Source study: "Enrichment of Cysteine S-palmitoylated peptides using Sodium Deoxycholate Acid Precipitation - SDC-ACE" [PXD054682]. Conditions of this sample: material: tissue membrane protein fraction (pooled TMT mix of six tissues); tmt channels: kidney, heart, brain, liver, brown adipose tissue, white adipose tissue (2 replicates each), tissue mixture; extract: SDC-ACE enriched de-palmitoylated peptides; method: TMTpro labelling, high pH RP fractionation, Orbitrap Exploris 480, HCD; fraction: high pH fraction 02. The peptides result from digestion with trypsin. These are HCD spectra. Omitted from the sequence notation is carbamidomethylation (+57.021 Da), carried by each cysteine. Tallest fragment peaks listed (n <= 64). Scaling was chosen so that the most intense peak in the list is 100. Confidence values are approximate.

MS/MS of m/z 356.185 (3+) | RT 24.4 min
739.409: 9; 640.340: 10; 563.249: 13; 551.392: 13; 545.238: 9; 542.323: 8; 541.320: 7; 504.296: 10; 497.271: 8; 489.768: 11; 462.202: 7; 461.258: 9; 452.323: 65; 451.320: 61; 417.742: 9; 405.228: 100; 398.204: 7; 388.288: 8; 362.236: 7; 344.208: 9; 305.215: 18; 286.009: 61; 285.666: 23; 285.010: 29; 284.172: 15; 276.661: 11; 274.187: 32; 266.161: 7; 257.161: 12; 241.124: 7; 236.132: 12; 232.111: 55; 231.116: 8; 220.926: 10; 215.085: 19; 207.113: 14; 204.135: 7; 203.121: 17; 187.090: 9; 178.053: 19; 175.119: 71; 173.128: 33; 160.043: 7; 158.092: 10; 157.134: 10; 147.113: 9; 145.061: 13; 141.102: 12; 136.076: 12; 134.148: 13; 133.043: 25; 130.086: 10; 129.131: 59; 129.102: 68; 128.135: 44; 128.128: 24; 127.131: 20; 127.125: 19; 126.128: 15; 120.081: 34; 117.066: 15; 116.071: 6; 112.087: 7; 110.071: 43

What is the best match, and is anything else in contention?
M[Oxidation]AKDTVMVR
Posterior probability: 0.99
Runners-up: n/a

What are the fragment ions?
y_1: 175.12
y_2: 274.19
y_3: 405.23
y_4: 504.30
b_4: 462.20
b_5: 563.25
y_1-NH3: 158.09
y_2-NH3: 257.16
b_4-CH4SO: 398.20
b_5-H2O: 545.24
Imm-R-NH3: 112.09